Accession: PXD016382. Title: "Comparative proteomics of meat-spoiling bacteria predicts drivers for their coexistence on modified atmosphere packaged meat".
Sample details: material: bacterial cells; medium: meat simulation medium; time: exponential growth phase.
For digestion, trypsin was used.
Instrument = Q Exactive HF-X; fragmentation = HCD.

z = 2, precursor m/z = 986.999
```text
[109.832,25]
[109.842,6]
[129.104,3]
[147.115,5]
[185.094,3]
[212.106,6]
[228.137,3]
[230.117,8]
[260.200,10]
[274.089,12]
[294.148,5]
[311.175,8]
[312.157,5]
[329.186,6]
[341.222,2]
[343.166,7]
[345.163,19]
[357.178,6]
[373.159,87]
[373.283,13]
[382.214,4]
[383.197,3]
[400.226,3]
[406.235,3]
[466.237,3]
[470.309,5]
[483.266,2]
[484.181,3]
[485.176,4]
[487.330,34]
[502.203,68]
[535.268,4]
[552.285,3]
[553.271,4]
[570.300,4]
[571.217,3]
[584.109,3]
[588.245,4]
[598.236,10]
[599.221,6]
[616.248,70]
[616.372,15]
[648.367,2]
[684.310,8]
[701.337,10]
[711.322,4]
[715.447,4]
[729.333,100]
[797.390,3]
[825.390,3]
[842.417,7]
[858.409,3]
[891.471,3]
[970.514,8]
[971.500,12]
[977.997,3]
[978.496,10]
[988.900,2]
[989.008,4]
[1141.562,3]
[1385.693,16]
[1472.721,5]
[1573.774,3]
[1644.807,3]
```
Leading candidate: QTVATSPFYSGWLESTAK (highly likely)
PTMs: none | Formula: C90H133N21O29 | Calculated mass: 1971.9578 Da | Backbone bonds with an ion: 11 of 17 | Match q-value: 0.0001 | Protein match: diphosphomevalonate decarboxylase (mvaD, A0AAW9K9M8) | Protein positions: 197-214 | Organism: Carnobacterium maltaromaticum | Order not shown by the fragments: Q1-T2, P7-F8, G11-W12, L13-E14, S15-A17
Peak identities:
```text
[109.832,25] unassigned
[109.842,6] unassigned
[129.104,3] y1-H2O
[147.115,5] y1
[185.094,3] unassigned
[212.106,6] b2-H2O
[228.137,3] unassigned
[230.117,8] b2
[260.200,10] unassigned
[274.089,12] unassigned
[294.148,5] unassigned
[311.175,8] b3-H2O
[312.157,5] b3-NH3
[329.186,6] b3
[341.222,2] unassigned
[343.166,7] unassigned
[345.163,19] unassigned
[357.178,6] unassigned
[373.159,87] unassigned
[373.283,13] unassigned
[382.214,4] b4-H2O
[383.197,3] b4-NH3
[400.226,3] b4
[406.235,3] y4
[466.237,3] unassigned
[470.309,5] unassigned
[483.266,2] b5-H2O
[484.181,3] unassigned
[485.176,4] unassigned
[487.330,34] unassigned
[502.203,68] unassigned
[535.268,4] unassigned
[552.285,3] unassigned
[553.271,4] unassigned
[570.300,4] b6-H2O
[571.217,3] unassigned
[584.109,3] unassigned
[588.245,4] unassigned
[598.236,10] unassigned
[599.221,6] unassigned
[616.248,70] unassigned
[616.372,15] unassigned
[648.367,2] y6
[684.310,8] unassigned
[701.337,10] unassigned
[711.322,4] unassigned
[715.447,4] unassigned
[729.333,100] unassigned
[797.390,3] unassigned
[825.390,3] unassigned
[842.417,7] unassigned
[858.409,3] unassigned
[891.471,3] y8
[970.514,8] unassigned
[971.500,12] unassigned
[977.997,3] precursor-H2O++
[978.496,10] y9
[988.900,2] unassigned
[989.008,4] unassigned
[1141.562,3] y10
[1385.693,16] y12
[1472.721,5] y13
[1573.774,3] y14
[1644.807,3] y15
```